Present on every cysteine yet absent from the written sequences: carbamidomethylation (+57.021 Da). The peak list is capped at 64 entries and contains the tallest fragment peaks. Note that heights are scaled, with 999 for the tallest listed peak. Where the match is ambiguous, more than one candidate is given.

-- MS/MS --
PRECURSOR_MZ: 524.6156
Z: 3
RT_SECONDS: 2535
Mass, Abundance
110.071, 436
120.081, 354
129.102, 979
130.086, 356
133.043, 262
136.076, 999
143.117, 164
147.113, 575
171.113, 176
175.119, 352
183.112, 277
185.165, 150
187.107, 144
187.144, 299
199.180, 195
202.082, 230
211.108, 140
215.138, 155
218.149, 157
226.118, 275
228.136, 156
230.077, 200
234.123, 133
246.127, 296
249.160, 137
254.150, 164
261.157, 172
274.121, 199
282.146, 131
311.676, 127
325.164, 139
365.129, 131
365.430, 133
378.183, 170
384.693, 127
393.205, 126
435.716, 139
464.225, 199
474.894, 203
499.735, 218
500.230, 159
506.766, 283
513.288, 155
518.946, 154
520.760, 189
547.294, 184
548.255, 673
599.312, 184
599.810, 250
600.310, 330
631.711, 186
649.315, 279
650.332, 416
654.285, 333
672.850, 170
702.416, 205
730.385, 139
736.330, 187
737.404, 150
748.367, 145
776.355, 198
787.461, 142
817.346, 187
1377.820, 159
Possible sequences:
1. LNERHYGGLTGLNK 99%
Error: +2.1 ppm; Intensity explained: 39%; Bond coverage: 9 of 13; Neutral mass: 1570.825 Da; Residues the ladder does not order: L1-N2, E3-R4, Y6-G7, T10-G11
Assigned peaks:
* 110.071 = imm. H
* 129.102 = y1-H2O
* 130.086 = y1-NH3
* 136.076 = imm. Y
* 147.113 = y1
* 211.108 = b2-NH3
* 228.136 = b2
* 261.157 = y2
* 435.716 = b7 2+
* 464.225 = b8 2+
* 513.288 = b4
* 518.946 = precursor-NH3 3+
* 520.760 = b9 2+
* 599.810 = b11 2+
* 600.310 = b11 2+ isotope
* 650.332 = b5
* 672.850 = y12 2+
* 702.416 = y7

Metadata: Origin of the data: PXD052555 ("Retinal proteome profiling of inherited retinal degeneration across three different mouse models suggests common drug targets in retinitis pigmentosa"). Taxon: Mus musculus. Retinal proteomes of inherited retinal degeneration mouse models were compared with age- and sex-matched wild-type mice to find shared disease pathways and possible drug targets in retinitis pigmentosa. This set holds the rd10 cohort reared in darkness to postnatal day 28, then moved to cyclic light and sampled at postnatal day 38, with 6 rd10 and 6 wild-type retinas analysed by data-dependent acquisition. Conditions of this sample: material: retina; genotype: wild type; health: healthy; time: postnatal day 38; setting: dark rearing to postnatal day 28, then cyclic light rearing for 9 days; sex: male. The digestion used trypsin. Fragment spectra were generated by HCD and measured on Q Exactive.